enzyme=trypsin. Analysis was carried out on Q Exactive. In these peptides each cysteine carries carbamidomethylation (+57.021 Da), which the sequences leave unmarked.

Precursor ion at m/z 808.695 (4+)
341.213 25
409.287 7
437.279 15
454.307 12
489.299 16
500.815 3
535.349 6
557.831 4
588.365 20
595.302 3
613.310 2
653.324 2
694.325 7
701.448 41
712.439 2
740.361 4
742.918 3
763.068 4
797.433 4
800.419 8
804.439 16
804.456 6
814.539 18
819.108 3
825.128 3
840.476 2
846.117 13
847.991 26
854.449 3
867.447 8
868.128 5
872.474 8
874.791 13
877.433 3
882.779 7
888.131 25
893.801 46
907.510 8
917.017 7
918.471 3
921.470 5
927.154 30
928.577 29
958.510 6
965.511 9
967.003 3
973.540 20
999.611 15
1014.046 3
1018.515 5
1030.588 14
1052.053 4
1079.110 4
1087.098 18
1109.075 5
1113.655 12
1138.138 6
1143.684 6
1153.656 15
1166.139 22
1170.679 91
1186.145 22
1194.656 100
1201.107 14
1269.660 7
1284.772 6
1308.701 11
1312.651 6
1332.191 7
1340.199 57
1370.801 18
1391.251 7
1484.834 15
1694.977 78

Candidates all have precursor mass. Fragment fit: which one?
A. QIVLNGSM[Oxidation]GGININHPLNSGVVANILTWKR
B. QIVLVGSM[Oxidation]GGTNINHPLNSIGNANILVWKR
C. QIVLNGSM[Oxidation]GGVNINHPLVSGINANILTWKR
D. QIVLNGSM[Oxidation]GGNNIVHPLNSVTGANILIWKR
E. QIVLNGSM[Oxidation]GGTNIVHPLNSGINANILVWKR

B - QIVLVGSM[Oxidation]GGTNINHPLNSIGNANILVWKR. Matched fragment ions of the b and y series: 3 for A, 23 for B, 3 for C, 3 for D and 14 for E.

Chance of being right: 99%
Ion assignments: 1194.656: y22^2, 1170.679: y10, 1694.977: y15, 1340.199: y25^2, 893.801: y25^3, 701.448: y5, 928.577: y7, 847.991: y15^2, 341.213: b3, 1186.145: y22-NH3^2, 1166.139: y21^2, 588.365: y4, 973.540: y17^2, 814.539: y6, 1087.098: y19^2, 1370.801: y12, 489.299: y3, 804.439: precursor-NH3^4, 1484.834: y13, 437.279: b4-NH3, 1153.656: y10-NH3, 999.611: y8, 1201.107: b24-NH3^2, 874.791: y24^3, 454.307: b4, 1113.655: y9, 907.510: y16-H2O^2, 1269.660: b13-NH3, 958.510: b10, 742.918: y13^2